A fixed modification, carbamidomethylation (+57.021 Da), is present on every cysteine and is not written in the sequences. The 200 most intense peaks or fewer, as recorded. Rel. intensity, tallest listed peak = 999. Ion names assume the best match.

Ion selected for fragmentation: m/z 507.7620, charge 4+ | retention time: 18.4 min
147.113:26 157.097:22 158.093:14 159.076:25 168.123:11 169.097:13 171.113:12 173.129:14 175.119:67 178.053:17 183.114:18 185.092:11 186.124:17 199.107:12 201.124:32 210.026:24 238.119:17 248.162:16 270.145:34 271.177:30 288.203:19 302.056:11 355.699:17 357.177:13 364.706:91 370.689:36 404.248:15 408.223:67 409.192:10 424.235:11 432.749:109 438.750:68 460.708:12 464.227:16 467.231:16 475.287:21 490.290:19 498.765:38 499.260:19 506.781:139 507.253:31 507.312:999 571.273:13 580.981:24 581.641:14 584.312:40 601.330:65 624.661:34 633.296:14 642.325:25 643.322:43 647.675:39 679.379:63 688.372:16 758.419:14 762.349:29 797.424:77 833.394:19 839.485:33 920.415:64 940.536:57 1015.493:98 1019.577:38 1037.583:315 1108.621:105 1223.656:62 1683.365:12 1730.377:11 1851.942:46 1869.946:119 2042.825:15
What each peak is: 175.119: y1, 584.312: y6, 839.485: y8, 940.536: y9, 1037.583: y10, 1108.621: y11, 1223.656: y12, 580.981: y16 3+, 1869.946: y17, 647.675: y18 3+, 159.076: b2, 642.325: b6, 920.415: b8, 460.708: b8 2+, 158.093: y1-NH3, 1019.577: y10-H2O, 1851.942: y17-H2O, 157.097: internal SP-CO, 169.097: internal AP, 171.113: internal PT-CO, 173.129: internal TV-CO, 183.114: internal TV-H2O, 185.092: internal SP, 199.107: internal PT, 201.124: internal TV, 270.145: internal APT
Ranked matches:
  SAERPTYDAPTVRPGSPAR - almost certain
Mods: none; Elemental formula: C86H138N28O29; Monoisotopic mass: 2027.0185 Da; Precursor mass error: +0.2 ppm; Intensity explained: 34%; Observed mass: 2027.019 Da; Order not shown by the fragments: R4-T6, V12-R13, P14-A18

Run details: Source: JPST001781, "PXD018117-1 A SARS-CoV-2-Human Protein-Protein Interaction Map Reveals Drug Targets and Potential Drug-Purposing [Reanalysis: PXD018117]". The digesting enzyme was trypsin. MS used: Q Exactive Plus.